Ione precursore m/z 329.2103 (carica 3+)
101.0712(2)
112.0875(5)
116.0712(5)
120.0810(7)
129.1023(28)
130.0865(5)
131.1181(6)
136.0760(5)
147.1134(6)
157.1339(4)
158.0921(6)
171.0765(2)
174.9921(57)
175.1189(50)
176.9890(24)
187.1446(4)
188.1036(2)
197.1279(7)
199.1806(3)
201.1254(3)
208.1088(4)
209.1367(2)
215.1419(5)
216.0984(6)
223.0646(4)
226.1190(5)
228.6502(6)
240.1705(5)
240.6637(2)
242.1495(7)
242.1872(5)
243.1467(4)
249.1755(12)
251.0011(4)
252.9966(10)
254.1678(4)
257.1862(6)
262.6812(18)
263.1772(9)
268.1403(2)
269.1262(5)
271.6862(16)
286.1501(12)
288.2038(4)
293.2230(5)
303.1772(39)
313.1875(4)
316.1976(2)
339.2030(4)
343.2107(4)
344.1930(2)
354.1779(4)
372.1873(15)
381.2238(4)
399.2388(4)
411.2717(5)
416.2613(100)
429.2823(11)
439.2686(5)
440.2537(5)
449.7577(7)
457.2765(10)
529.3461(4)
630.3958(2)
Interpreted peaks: 101.0712 [Imm-Q], 112.0875 [Imm-R-NH3], 158.0921 [y1-NH3], 175.1189 [y1], 242.1872 [b2], 286.1501 [y2-NH3], 303.1772 [y2], 339.2030 [b3-NH3], 399.2388 [y3-NH3], 416.2613 [y3], 429.2823 [a4], 439.2686 [b4-H2O], 440.2537 [b4-NH3], 457.2765 [b4], 529.3461 [y4], 630.3958 [y5]
Match: KLNTLLQR
Conf.: 99%
Alternative assignments: none in contention
PTMs: none | Elemental formula: C43H80N14O12 | Precursor error: +1.1 ppm | Share of listed intensity explained: 42% | Cleavages seen: 6 of 7 | Neutral mass: 984.609 Da | Peptide ends: one end was not made by the enzyme | Order not shown by the fragments: K1-L2

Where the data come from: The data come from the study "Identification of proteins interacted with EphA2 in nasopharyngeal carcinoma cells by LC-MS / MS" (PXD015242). Sampled organism(s): Homo sapiens. Conditions of this sample: strain: 5-8F nasopharyngeal carcinoma cell line; material: cell lysate; health: nasopharyngeal carcinoma; extract: anti-EphA2 co-immunoprecipitate, SDS-PAGE in-gel tryptic digest. The peptides come from proteins digested with trypsin. The instrument was Q Exactive, and the fragmentation method was HCD.